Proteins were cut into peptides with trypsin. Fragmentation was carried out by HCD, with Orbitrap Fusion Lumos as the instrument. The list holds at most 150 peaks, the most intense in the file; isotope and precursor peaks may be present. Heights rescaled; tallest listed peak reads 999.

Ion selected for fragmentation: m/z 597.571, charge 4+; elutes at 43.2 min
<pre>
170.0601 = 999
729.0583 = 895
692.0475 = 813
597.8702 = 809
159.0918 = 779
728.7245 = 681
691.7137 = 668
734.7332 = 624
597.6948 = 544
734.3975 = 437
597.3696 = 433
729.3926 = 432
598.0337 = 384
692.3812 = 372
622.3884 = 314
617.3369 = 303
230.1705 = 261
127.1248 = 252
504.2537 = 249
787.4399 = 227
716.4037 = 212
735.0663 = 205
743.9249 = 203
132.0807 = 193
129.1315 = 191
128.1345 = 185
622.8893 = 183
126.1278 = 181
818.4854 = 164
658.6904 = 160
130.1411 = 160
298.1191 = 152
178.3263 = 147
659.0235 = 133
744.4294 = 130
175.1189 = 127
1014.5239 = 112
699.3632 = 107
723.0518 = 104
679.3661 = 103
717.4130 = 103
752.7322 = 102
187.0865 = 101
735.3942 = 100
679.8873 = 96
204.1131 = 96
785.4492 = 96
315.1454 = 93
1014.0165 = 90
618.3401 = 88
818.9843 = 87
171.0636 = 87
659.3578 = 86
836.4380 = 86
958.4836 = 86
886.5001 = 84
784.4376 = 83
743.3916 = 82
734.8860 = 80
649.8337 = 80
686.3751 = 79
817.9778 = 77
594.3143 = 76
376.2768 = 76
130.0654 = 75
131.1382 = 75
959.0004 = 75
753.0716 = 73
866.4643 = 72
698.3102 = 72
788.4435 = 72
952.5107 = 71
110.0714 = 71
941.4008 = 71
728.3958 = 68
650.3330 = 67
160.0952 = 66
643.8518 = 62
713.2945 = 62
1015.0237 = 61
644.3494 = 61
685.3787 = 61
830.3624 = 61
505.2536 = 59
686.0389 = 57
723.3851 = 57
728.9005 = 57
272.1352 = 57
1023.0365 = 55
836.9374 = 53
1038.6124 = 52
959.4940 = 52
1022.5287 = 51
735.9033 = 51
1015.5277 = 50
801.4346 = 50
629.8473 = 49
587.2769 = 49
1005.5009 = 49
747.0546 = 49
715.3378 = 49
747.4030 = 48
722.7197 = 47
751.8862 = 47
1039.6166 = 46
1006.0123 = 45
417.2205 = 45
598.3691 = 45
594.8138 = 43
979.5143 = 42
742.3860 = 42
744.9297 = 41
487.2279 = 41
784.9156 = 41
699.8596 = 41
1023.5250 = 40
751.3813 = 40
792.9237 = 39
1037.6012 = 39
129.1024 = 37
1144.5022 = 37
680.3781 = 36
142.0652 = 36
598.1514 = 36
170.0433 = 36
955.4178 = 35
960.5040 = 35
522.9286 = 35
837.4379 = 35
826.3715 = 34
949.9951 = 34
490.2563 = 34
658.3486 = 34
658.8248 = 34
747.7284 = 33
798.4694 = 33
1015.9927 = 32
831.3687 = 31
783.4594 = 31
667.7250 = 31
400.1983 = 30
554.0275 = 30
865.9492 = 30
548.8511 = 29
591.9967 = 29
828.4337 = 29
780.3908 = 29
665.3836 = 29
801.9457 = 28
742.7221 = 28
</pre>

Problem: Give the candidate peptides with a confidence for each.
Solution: WQVSREDQDK(+229.16)VAVLSQNR, probability 99%

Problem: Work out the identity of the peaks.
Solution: 175.1189 is y1, 417.2205 is y3, 504.2537 is y4, 617.3369 is y5, 716.4037 is y6, 787.4399 is y7, 886.5001 is y8, 622.3884 is y9++, 743.9249 is y11++, 801.4346 is y12++, 658.6904 is y15+++, 691.7137 is y16+++, 734.3975 is y17+++, 315.1454 is b2, 1144.5022 is b9, 751.3813 is b10++, 836.4380 is b12++, 272.1352 is y2-NH3, 400.1983 is y3-NH3, 487.2279 is y4-NH3, 792.9237 is y12-NH3++, 298.1191 is b2-NH3, 742.3860 is b10-H2O++, 159.0918 is imm(W), 230.1705 is whole tag, 126.1278 is reporter, 127.1248 is reporter, 128.1345 is reporter, 129.1315 is reporter, 130.1411 is reporter, 131.1382 is reporter, 160.0952 is imm(W) isotope, 505.2536 is y4 isotope, 618.3401 is y5 isotope, 622.8893 is y9++ isotope, 659.0235 is y15+++ isotope, 659.3578 is y15+++ 2nd isotope, 692.0475 is y16+++ isotope, 692.3812 is y16+++ 2nd isotope, 717.4130 is y6 isotope, 734.7332 is y17+++ isotope, 735.0663 is y17+++ 2nd isotope, 735.3942 is y17+++ 3rd isotope, 744.4294 is y11++ isotope, 744.9297 is y11++ 2nd isotope, 751.8862 is b10++ isotope, 788.4435 is y7 isotope, 836.9374 is b12++ isotope, 837.4379 is b12++ 2nd isotope

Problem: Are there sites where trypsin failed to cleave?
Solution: The enzyme failed to cut after R5 and K10, giving a count of 2.